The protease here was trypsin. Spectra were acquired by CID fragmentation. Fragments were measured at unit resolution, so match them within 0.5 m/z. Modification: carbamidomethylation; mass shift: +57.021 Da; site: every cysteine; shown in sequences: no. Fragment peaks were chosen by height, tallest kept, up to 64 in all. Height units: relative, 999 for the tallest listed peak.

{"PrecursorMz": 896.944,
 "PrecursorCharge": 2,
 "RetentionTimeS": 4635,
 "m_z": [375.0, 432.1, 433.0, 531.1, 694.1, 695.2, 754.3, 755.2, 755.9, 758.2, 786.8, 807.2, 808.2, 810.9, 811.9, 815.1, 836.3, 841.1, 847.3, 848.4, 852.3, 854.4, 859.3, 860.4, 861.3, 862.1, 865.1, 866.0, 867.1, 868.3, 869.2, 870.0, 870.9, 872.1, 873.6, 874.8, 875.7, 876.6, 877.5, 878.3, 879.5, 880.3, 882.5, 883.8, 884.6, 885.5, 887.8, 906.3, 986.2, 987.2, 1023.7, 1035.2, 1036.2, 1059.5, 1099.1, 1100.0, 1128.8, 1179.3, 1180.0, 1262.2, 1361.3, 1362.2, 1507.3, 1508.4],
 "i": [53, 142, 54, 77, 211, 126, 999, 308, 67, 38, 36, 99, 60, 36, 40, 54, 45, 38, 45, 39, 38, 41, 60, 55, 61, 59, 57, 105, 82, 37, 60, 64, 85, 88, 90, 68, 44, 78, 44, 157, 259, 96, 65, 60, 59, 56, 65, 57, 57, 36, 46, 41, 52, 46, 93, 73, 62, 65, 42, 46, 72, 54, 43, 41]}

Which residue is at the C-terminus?
Residue: arginine (R).

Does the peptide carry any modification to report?
No, none.

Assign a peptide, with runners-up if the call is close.
  DGLPEDMEVIYVGSLR (confident, 99%)

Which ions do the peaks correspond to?
375.0: y3 | 432.1: y4 | 433.0: y4 M+1 | 531.1: y5 | 694.1: y6 | 695.2: y6 M+1 | 754.3: y13++ | 758.2: b7 | 807.2: y7 | 808.2: y7 M+1 | 869.2: b8-H2O | 887.8: parent-H2O++ | 906.3: y8 | 986.2: b9 | 987.2: b9 M+1 | 1035.2: y9 | 1099.1: b10 | 1100.0: b10 M+1 | 1262.2: b11 | 1361.3: b12 | 1362.2: b12 M+1

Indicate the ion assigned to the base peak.
m/z 754.3 represents y13++, namely the last 13 residues (PEDMEVIYVGSLR), charge 2+.

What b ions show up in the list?
b7, b9, b10, b11 and b12.